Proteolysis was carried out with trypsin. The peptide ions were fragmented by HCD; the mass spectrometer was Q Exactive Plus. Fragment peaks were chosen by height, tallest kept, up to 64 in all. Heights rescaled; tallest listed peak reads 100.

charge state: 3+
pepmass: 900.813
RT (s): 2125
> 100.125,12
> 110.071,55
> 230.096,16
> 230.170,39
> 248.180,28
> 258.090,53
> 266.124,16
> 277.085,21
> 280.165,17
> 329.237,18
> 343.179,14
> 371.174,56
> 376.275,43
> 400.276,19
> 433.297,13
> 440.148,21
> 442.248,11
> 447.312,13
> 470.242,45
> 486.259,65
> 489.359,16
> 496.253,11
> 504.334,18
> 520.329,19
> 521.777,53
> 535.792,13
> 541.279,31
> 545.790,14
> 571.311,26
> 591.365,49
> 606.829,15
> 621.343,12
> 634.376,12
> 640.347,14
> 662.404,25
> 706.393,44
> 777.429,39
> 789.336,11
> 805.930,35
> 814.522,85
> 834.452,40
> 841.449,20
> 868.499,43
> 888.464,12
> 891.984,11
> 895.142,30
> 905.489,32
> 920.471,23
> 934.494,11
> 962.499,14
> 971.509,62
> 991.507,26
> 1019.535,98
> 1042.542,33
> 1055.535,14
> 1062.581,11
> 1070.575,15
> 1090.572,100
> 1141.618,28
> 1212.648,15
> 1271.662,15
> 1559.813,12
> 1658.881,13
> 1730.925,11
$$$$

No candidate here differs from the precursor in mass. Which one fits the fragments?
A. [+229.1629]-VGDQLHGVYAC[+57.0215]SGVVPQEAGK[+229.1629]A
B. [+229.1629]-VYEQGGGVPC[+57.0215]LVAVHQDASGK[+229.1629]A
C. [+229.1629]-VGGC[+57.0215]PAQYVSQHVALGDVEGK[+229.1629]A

Best fit: B
Matched fragment ions of the b and y series: 3 for A, 21 for B and 3 for C.

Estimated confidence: very strong
Fragment ions: 1019.535 (b8); 371.174 (int. PC[+57.0215]L); 110.071 (imm(H)); 521.777 (y8++); 591.365 (y4); 470.242 (int. VPC[+57.0215]L); 230.170 (tag ion); 777.429 (y6); 1042.542 (y8); 905.489 (y7); 541.279 (int. PC[+57.0215]LVA); 895.142 (precursor-NH3+++); 1141.618 (y9); 571.311 (y9++); 662.404 (y5); 920.471 (b7); 841.449 (y14++); 504.334 (y3); 329.237 (b1); 1212.648 (y10); 606.829 (y10++); 962.499 (b16++); 640.347 (int. PC[+57.0215]LVAV); 1055.535 (b18++); 1658.881 (b14); 447.312 (y2); 1559.813 (b13); 888.464 (y7-NH3); 621.343 (b3)